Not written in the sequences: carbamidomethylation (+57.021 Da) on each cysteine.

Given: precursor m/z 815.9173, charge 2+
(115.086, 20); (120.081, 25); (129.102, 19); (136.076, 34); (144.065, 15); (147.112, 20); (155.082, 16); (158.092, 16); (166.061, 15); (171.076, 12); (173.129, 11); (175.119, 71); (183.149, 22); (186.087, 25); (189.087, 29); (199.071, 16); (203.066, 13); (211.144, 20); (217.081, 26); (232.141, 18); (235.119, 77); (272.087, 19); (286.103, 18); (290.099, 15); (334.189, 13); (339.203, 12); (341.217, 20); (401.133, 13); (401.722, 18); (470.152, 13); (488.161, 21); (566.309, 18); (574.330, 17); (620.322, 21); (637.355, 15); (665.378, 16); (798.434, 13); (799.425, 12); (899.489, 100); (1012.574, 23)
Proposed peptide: DTSDSIIPHVFRPF
Probability: 90%
Runners-up: none found
Modifications: none; Elemental formula: C75H111N19O22; Theoretical neutral mass: 1629.8151 Da; Error: +3.0 ppm; Protein's organism: Chlamydomonas reinhardtii; Observed mass: 1629.820 Da
Annotated peaks: 120.081 (imm F) | 189.087 (a(2)+) | 199.071 (b(2)-H2O+) | 217.081 (b(2)+) | 272.087 (internal-SDS-H2O) | 286.103 (b(3)-H2O+) | 290.099 (internal-SDS) | 334.189 (internal-PHV) | 401.133 (b(4)-H2O+) | 488.161 (b(5)-H2O+) | 566.309 (y(4)+) | 637.355 (internal-PHVFR) | 665.378 (y(5)+) | 899.489 (y(7)+) | 1012.574 (y(8)+)

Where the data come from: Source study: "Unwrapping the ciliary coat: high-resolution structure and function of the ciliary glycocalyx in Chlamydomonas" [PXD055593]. Source organism: Chlamydomonas reinhardtii. The sample: strain: M32; genotype: wild type; material: isolated cilia. Protease: trypsin. Fragmentation by HCD; spectra measured on Q Exactive HF.